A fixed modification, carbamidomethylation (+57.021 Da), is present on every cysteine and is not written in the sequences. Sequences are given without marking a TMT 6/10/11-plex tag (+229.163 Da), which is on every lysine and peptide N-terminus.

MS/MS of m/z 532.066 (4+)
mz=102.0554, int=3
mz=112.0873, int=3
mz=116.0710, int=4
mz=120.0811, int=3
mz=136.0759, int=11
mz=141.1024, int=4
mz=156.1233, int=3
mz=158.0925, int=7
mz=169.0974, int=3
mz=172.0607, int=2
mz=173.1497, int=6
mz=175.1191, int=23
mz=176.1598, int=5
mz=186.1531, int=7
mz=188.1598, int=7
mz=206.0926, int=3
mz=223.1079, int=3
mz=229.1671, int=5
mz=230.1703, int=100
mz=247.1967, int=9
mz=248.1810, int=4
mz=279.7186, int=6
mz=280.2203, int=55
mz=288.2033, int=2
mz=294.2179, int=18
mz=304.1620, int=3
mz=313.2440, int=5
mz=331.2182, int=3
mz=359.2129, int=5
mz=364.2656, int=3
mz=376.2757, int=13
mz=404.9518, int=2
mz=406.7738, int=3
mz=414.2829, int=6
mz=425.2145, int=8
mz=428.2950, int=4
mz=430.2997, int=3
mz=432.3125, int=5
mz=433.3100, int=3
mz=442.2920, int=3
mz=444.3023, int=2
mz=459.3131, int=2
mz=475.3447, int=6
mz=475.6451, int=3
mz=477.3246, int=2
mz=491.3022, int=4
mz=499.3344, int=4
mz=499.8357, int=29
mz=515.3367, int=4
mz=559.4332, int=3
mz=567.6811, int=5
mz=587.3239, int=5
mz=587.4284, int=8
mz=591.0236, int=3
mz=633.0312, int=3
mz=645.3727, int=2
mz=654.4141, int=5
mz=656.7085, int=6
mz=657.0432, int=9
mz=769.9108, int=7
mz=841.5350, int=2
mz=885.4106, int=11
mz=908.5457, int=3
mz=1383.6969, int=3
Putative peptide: KPAGAKPSFESYR
Conf.: 0.99
Formula: C89[13C]12H160N21[15N]3O25 | Calculated monoisotopic mass: 2124.2300 Da | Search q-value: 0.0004 | From protein: Uncharacterized protein (EMIHUDRAFT_440649, R1DLA7) | Location: 69-81 | Species: Emiliania huxleyi | Observed mass: 2124.235 Da | Order not shown by the fragments: P2-G4, P7-S8, F9-E10, S11-Y12
Ions assigned:
* 230.1703 = tag ion
* 175.1191 = y(1)
* 294.2179 = b(1) 2+
* 136.0759 = imm. Y
* 885.4106 = y(7)
* 425.2145 = y(3)
* 587.4284 = b(1)
* 769.9108 = y(12) 2+
* 158.0925 = y(1)-NH3
* 414.2829 = b(6) 3+
* 654.4141 = PAGAK internal
* 567.6811 = b(10) 3+
* 120.0811 = imm. F
* 112.0873 = imm. R-NH3
* 475.6451 = b(8) 3+
* 442.2920 = b(5) 2+
* 559.4332 = a(1)
* 102.0554 = imm. E
* 406.7738 = b(4) 2+

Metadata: Sample species: Emiliania huxleyi. The sample was digested using trypsin. Instrument: Q Exactive HF; fragmentation: HCD.